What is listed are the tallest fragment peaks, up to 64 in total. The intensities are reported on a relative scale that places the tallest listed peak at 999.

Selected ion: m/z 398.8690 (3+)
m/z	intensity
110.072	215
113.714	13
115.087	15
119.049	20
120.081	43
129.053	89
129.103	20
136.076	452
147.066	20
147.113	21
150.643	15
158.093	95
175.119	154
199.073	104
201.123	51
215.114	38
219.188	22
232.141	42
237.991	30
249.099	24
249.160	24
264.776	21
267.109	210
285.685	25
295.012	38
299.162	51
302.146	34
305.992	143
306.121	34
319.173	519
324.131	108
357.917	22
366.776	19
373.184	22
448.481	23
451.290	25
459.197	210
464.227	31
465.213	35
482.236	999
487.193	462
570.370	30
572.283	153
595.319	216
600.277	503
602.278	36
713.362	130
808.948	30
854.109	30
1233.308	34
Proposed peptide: HEGYLLYSGR, 99%
Mods: none
Elemental formula: C54H79N15O16
Error: +1.9 ppm
Share of listed intensity explained: 82%
Bonds covered: 8 of 9
Interpreted peaks: imm. H (110.072), imm. Y (136.076), y1-NH3 (158.093), y1 (175.119), y2-NH3 (215.114), y2 (232.141), b2-H2O (249.099), b2 (267.109), y3-NH3 (302.146), b3-H2O (306.121), y3 (319.173), b3 (324.131), a4 (459.197), y4-H2O (464.227), y4-NH3 (465.213), y4 (482.236), b4 (487.193), a5 (572.283), y5 (595.319), b5 (600.277), b6 (713.362)

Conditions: Material from Homo sapiens was analysed. Digestion of the proteins employed trypsin. Fragmented by HCD.